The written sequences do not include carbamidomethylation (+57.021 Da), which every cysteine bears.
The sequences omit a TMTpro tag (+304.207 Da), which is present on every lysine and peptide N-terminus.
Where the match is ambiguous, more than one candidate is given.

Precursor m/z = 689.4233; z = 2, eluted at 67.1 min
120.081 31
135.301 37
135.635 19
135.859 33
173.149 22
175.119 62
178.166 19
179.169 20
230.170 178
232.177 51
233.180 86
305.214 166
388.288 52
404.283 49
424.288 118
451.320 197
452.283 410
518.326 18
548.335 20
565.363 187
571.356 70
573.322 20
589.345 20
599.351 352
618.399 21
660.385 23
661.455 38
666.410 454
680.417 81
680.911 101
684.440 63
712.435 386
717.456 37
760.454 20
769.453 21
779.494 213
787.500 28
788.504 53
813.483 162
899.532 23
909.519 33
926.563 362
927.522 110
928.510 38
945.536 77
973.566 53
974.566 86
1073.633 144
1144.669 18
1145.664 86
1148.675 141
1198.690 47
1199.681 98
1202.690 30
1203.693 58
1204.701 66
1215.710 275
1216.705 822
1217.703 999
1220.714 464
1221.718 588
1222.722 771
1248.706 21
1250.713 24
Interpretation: FFITGGK
Match probability: 95%
Precursor error: +0.5 ppm | Protein match: Focadhesin (Focad, A2AKG8) | Residues: 1367-1373 | Protein's organism: Mus musculus | Specificity: one end was not made by the enzyme
Matched peaks: 120.081 is imm. F; 305.214 is intact tag; 424.288 is a1; 451.320 is y1; 452.283 is b1; 548.335 is y3-NH3; 565.363 is y3; 571.356 is a2; 599.351 is b2; 666.410 is y4; 680.417 is precursor-H2O^2; 680.911 is precursor-NH3^2; 684.440 is a3; 712.435 is b3; 779.494 is y5; 813.483 is b4; 899.532 is a6; 909.519 is b6-H2O; 926.563 is y6; 927.522 is b6

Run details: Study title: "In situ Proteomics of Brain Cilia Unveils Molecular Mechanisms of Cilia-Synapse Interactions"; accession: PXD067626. Source organism: Mus musculus. Experimental condition: extract: streptavidin-enriched biotinylated proteins; fraction: fraction 11. The proteins had been digested by trypsin. Precursor fragmentation: HCD.